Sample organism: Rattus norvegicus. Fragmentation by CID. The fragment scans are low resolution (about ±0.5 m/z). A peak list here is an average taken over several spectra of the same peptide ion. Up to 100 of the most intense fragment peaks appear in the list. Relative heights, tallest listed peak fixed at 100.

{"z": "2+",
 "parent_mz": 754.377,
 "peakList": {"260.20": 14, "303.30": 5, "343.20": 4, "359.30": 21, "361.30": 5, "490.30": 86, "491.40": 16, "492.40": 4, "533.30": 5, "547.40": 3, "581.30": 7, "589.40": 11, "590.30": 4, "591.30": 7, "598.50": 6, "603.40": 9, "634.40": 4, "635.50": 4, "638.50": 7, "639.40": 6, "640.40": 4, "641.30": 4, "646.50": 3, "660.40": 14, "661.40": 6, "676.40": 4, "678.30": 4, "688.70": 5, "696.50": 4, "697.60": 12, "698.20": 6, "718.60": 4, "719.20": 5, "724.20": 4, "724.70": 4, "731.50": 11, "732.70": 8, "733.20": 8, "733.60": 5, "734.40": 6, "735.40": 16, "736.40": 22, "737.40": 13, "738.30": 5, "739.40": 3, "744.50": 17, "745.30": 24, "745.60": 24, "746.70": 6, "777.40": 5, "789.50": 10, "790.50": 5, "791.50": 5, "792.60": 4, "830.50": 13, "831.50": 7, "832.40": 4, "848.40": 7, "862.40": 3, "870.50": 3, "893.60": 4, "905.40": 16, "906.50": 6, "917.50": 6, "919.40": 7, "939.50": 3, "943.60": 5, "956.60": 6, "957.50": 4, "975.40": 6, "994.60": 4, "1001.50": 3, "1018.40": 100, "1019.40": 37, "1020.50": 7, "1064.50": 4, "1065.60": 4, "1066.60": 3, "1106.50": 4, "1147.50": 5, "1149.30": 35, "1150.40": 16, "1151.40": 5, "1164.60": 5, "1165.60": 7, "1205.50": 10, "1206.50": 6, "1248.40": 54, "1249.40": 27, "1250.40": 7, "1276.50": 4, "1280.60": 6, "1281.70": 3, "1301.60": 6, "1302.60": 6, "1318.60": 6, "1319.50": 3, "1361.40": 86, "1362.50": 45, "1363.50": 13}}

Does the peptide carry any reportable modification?
Yes. On the peptide: carbamidomethylation on C1.

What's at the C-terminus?
The residue is lysine (K).

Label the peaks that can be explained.
* 634.40 = y5
* 731.50 = y6 +P
* 862.40 = y7 +M
* 919.40 = y8 +G
* 1018.40 = y9 +V
* 1149.30 = y10 +M
* 359.30 = b3 +C[Carbamidomethyl]VV
* 490.30 = b4 +M
* 589.40 = b5 +V
* 646.50 = b6 +G
* 777.40 = b7 +M
* 1361.40 = b12
* 1001.50 = y9-17
* 260.20 = y2 or b2
* 1248.40 = b11 or y11
* 745.60 = precursor-18^2
* 491.40 = b4 M+1
* 590.30 = b5 M+1
* 1019.40 = y9 M+1
* 1150.40 = y10 M+1
* 1362.50 = b12 M+1

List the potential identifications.
1) C[Carbamidomethyl]VVMVGMPYPNIK 99%

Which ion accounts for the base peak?
m/z 1018.40 is assigned as y9, that is, the last 9 residues (VGMPYPNIK), charge 1+.

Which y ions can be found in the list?
y5, y6, y7, y8, y9 and y10.

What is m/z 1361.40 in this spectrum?
m/z 1361.40 = b12; the first 12 residues (CVVMVGMPYPNI), charge 1+.

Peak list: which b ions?
b3, b4, b5, b6, b7 and b12.